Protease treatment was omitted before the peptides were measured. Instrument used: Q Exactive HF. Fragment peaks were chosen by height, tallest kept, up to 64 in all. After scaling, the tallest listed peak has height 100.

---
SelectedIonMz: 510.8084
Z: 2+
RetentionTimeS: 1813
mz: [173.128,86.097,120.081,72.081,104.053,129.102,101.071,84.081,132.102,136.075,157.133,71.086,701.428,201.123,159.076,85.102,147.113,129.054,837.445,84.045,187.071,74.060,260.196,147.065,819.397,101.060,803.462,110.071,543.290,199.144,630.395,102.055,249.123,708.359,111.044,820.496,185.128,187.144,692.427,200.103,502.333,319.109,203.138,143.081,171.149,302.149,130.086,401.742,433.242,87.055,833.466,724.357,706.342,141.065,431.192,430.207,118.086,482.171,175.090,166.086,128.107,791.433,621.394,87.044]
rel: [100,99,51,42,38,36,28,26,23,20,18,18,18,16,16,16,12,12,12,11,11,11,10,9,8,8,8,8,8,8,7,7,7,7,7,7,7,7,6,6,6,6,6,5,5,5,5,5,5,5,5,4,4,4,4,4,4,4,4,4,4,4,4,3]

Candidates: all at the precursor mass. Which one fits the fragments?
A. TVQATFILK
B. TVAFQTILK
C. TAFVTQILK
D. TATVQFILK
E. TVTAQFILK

A, that is, TVQATFILK.

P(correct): 99%
Fragment annotation:
147.113	y1
260.196	y2
621.394	y5
692.427	y6
820.496	y7
201.123	b2
129.102	y1-H2O
130.086	y1-NH3
803.462	y7-NH3
401.742	y7-H2O^2
74.060	a1
173.128	a2
200.103	internal-QA
249.123	internal-TF
433.242	internal-ATFI
72.081	imm(V)
84.045	imm(Q-NH3)
84.081	imm(K-NH3)
86.097	imm(L/I)
101.071	imm(Q)
120.081	imm(F)